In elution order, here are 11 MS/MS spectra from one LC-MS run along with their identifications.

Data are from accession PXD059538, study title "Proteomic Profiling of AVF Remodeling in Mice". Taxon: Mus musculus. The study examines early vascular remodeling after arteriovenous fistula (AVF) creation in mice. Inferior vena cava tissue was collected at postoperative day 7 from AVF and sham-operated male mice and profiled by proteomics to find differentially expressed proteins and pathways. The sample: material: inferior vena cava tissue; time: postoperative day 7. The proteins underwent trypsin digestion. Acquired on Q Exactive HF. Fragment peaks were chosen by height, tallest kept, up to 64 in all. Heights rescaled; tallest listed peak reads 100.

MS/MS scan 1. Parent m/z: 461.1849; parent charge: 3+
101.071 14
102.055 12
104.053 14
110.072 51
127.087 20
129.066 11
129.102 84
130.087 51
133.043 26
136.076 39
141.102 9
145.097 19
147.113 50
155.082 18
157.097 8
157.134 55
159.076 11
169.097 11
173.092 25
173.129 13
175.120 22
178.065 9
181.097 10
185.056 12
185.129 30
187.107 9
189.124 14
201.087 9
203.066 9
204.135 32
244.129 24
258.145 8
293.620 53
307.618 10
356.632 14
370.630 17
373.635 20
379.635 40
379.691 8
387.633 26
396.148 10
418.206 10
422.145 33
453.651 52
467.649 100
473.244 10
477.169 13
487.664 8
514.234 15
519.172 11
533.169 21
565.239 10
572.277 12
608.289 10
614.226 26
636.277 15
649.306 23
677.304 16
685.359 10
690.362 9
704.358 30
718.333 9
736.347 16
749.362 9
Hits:
  RC[Carbamidomethyl]C[Carbamidomethyl]HC[Carbamidomethyl]C[Carbamidomethyl]MLGK [confident, 99%]
Explained intensity: 37%; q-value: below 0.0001; Source protein: Fibulin-1 (Fbln1, Q08879); Protein positions: 108-117; Species: Mus musculus
Peak labels:
- y1, 147.113
- y2, 204.135
- y5, 608.289
- b3, 477.169
- b4, 614.226
- b4 2+, 307.618
- b5 2+, 387.633
- b6 2+, 467.649
- b7 2+, 533.169
- y1-H2O, 129.102
- y1-NH3, 130.087
- y2-NH3, 187.107
- immonium M, 104.053
- immonium H, 110.072
- immonium C(cam), 133.043

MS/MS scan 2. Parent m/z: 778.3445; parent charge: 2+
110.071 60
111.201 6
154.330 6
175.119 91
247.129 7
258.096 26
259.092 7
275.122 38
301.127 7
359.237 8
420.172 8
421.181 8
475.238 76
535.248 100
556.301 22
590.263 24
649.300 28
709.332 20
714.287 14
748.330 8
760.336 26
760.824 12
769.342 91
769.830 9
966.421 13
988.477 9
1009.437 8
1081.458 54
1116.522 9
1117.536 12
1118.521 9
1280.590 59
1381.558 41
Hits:
  EEIDAHRDDYHR [probable, 90%]
Explained intensity: 72%; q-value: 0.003; Source protein: Spectrin beta chain, erythrocytic (Sptb, P15508); Protein positions: 1100-1111; Species: Mus musculus
Peak labels:
- y1, 175.119
- y3, 475.238
- y4, 590.263
- y8 2+, 535.248
- y10 2+, 649.300
- b2, 259.092
- b8, 966.421
- b9, 1081.458
- b11, 1381.558
- y10-NH3, 1280.590
- p-H2O 2+, 769.342
- p-NH3 2+, 769.830
- YH internal, 301.127
- immonium H, 110.071

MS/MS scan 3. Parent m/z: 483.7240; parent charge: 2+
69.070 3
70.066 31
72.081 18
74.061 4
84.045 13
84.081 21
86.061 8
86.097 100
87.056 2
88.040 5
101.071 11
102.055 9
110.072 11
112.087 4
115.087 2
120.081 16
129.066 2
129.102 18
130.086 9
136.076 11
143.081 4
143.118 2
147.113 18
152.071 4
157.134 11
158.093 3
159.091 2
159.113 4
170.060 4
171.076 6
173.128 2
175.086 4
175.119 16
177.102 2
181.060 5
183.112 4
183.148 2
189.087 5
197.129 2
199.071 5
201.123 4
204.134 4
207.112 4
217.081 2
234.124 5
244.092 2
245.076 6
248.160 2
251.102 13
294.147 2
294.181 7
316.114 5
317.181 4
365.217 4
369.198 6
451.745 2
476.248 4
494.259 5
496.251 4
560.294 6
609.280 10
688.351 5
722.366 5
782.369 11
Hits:
  EDLDEAFK [confident, 99%]
Explained intensity: 49%; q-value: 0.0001; Source protein: Tensin-1 (Tns1, E9Q0S6); Protein positions: 454-461; Species: Mus musculus
Peak labels:
- y1, 147.113
- y2, 294.181
- y3, 365.217
- y4, 494.259
- y5, 609.280
- y6, 722.366
- b2, 245.076
- y1-H2O, 129.102
- y1-NH3, 130.086
- y4-H2O, 476.248
- a1, 102.055
- a2, 217.081
- DEA internal, 316.114
- immonium E-H2O, 84.045
- immonium K-NH3, 84.081
- immonium L/I, 86.097
- immonium D, 88.040
- immonium F, 120.081

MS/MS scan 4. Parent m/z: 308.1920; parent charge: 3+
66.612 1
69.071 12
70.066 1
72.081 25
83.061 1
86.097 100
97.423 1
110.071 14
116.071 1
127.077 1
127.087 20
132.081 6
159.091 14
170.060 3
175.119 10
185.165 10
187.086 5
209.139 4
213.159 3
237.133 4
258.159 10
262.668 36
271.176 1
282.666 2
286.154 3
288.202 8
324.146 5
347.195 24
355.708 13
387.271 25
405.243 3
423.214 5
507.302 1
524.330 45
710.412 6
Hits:
  IVWHVIR [confident, 99%]
Explained intensity: 87%; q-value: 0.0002; Source protein: Carboxypeptidase B2 (Cpb2, Q9JHH6); Protein positions: 414-420; Species: Mus musculus
Peak labels:
- y1, 175.119
- y2, 288.202
- y3, 387.271
- y4, 524.330
- y4 2+, 262.668
- y5, 710.412
- y5 2+, 355.708
- y6 2+, 405.243
- b2, 213.159
- y2-NH3, 271.176
- y4-NH3, 507.302
- y5-NH3 2+, 347.195
- a2, 185.165
- HV-CO internal, 209.139
- HV internal, 237.133
- VW-CO internal, 258.159
- VW internal, 286.154
- WH internal, 324.146
- VWH internal, 423.214
- immonium V, 72.081
- immonium L/I, 86.097
- immonium H, 110.071
- immonium W, 159.091

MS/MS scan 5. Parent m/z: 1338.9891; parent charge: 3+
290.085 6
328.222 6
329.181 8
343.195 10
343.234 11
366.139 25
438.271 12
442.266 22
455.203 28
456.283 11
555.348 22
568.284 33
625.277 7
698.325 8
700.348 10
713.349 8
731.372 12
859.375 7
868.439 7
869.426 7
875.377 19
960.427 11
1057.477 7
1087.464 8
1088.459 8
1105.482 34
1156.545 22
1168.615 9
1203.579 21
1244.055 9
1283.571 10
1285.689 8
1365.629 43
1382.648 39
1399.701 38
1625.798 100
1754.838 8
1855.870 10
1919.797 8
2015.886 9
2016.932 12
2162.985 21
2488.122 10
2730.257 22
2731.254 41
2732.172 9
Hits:
  ILTQVGDGTTSLVPGWNLFC[Carbamidomethyl]TEPEPVTSFHC[Carbamidomethyl]EVVPK [probable, 90%]
Explained intensity: 66%; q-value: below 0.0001; Source protein: Receptor-type tyrosine-protein phosphatase eta (Ptprj, Q64455); Protein positions: 598-633; Species: Mus musculus
Peak labels:
- y3, 343.234
- y6, 731.372
- y7, 868.439
- y10, 1203.579
- y12, 1399.701
- y12 2+, 700.348
- y14, 1625.798
- y15, 1754.838
- y16, 1855.870
- y17, 2015.886
- y18, 2162.985
- y23, 2730.257
- y23 2+, 1365.629
- b3, 328.222
- b4, 456.283
- b5, 555.348
- b13, 1285.689
- b4-H2O, 438.271
- b12-H2O, 1168.615
- TQV internal, 329.181
- LTQ internal, 343.195
- LTQV internal, 442.266
- PGWN internal, 455.203
- PGWNL internal, 568.284
- y23 iso1, 2731.254

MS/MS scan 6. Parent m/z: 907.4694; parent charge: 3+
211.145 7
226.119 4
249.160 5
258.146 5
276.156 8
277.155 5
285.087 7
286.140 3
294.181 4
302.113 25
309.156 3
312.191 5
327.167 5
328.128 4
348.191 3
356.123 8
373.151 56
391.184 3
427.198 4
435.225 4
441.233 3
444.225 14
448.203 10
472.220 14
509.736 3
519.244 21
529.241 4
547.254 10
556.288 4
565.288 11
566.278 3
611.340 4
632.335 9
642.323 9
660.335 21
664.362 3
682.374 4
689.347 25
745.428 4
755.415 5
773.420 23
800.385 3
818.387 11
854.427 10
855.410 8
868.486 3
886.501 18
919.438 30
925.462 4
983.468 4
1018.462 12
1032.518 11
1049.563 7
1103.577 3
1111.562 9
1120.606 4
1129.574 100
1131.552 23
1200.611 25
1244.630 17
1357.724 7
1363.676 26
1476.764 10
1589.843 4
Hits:
  WDAVPGATGYLILYAPLTEGLAGDEK [confident, 99%]
Explained intensity: 77%; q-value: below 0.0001; Source protein: Collagen alpha-1(XIV) chain (Col14a1, Q80X19); Protein positions: 464-489; Species: Mus musculus
Peak labels:
- y2, 276.156
- y3, 391.184
- y4, 448.203
- y5, 519.244
- y7, 689.347
- y8, 818.387
- y9, 919.438
- y10, 1032.518
- y11, 1129.574
- y11 2+, 565.288
- y12, 1200.611
- y13, 1363.676
- y14, 1476.764
- y15, 1589.843
- b2, 302.113
- b3, 373.151
- b4, 472.220
- b9, 855.410
- b10, 1018.462
- b11, 1131.552
- b12, 1244.630
- b13, 1357.724
- y2-H2O, 258.146
- y8-H2O, 800.385
- y11-H2O, 1111.562
- y11-H2O 2+, 556.288
- a4, 444.225
- PL internal, 211.145
- PGA internal, 226.119
- YL-CO internal, 249.160
- YL internal, 277.155
- DAV internal, 286.140
- PLT-H2O internal, 294.181
- PLT internal, 312.191
- PGAT internal, 327.167
- LYA internal, 348.191
- TGYL internal, 435.225
- PLTE internal, 441.233
- PGATGY internal, 547.254
- PLTEGL internal, 611.340

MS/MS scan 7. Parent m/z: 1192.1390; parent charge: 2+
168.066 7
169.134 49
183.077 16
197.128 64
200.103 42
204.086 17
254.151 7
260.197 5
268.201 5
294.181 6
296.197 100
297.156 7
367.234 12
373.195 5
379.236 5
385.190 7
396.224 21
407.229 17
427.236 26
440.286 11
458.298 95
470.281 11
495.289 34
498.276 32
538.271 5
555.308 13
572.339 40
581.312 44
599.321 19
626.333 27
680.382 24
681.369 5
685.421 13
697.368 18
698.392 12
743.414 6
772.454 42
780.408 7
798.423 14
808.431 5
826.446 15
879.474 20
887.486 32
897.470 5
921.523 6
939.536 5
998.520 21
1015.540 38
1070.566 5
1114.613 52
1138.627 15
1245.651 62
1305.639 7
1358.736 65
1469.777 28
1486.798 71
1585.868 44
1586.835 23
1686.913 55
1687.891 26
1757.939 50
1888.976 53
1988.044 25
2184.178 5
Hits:
  AQPVVMATVQLMVQDSLNPTLK [confident, 99%]
Explained intensity: 82%; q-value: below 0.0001
Peak labels:
- y2, 260.197
- y4, 458.298
- y5, 572.339
- y6, 685.421
- y7, 772.454
- y8, 887.486
- y9, 1015.540
- y10, 1114.613
- y11, 1245.651
- y12, 1358.736
- y13, 1486.798
- y14, 1585.868
- y15, 1686.913
- y16, 1757.939
- y16 2+, 879.474
- y17, 1888.976
- y18, 1988.044
- y20, 2184.178
- b2, 200.103
- b3, 297.156
- b4, 396.224
- b5, 495.289
- b6, 626.333
- b7, 697.368
- b8, 798.423
- b9, 897.470
- b11, 1138.627
- y4-H2O, 440.286
- y5-NH3, 555.308
- y9-NH3, 998.520
- y13-NH3, 1469.777
- b2-NH3, 183.077
- b8-H2O, 780.408
- PV-CO internal, 169.134
- PV internal, 197.128
- PVV internal, 296.197
- PVVM internal, 427.236
- PVVMA internal, 498.276
- PVVMAT internal, 599.321

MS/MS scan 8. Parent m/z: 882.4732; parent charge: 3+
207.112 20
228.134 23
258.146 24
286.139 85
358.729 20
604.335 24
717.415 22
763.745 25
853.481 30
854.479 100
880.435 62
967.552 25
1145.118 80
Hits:
  DGLAPPSPSLVSDLLSELHISEIQK [probable, 90%]
Explained intensity: 67%; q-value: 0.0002; Source protein: Protein bicaudal D homolog 2 (Bicd2, Q921C5); Protein positions: 325-349; Species: Mus musculus
Peak labels:
- y5, 604.335
- y6, 717.415
- y7, 854.479
- y8, 967.552
- y21 2+, 1145.118
- b3, 286.139
- a3, 258.146

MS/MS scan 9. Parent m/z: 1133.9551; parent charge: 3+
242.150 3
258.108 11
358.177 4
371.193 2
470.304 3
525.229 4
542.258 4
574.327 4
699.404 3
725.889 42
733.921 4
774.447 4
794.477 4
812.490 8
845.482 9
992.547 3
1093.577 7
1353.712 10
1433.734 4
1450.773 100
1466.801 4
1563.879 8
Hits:
  VLGSLQTLLLQDNALQELPPYTFASLASLQR [probable, 90%]
Explained intensity: 92%; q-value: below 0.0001; Source protein: Transforming growth factor beta activator LRRC32 (Lrrc32, G3XA59); Protein positions: 385-415; Species: Mus musculus
Peak labels:
- y5, 574.327
- y7, 774.447
- y8, 845.482
- y9, 992.547
- y12, 1353.712
- y13, 1450.773
- y13 2+, 725.889
- y14, 1563.879
- b5, 470.304
- b7, 699.404
- b8, 812.490
- b14, 1466.801
- y13-NH3, 1433.734
- b8-H2O, 794.477
- LQ internal, 242.150
- QE internal, 258.108
- PPY internal, 358.177
- LQE internal, 371.193

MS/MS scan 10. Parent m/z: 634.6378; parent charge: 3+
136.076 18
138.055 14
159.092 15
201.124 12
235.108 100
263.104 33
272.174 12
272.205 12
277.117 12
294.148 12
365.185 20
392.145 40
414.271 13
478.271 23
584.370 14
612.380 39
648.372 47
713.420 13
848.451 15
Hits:
  DFEFWLSEAEGLLAM[Oxidation]K [probable, 90%]
Explained intensity: 76%; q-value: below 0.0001; Source protein: Spectrin alpha chain, erythrocytic 1 (Spta1, P08032); Protein positions: 1616-1631; Species: Mus musculus
Peak labels:
- y2, 294.148
- y3, 365.185
- y4, 478.271
- y6, 648.372
- y8, 848.451
- b2, 263.104
- b3, 392.145
- y2-NH3, 277.117
- y4-CH4SO, 414.271
- y7-CH4SO, 713.420
- a2, 235.108
- LS internal, 201.124
- immonium W, 159.092

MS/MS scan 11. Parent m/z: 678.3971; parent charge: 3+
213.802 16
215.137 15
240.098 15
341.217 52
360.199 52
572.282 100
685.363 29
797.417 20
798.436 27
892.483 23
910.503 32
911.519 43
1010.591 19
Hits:
  EQLQALNLLVILLPDANR [probable, 90%]
Explained intensity: 93%; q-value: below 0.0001; Source protein: Rho GTPase-activating protein 18 (Arhgap18, Q8K0Q5); Protein positions: 434-451; Species: Mus musculus
Peak labels:
- y3, 360.199
- y5, 572.282
- y6, 685.363
- y7, 798.436
- y8, 911.519
- y9, 1010.591
- b7, 797.417
- b8, 910.503
- b2-H2O, 240.098
- b8-H2O, 892.483
- LNL internal, 341.217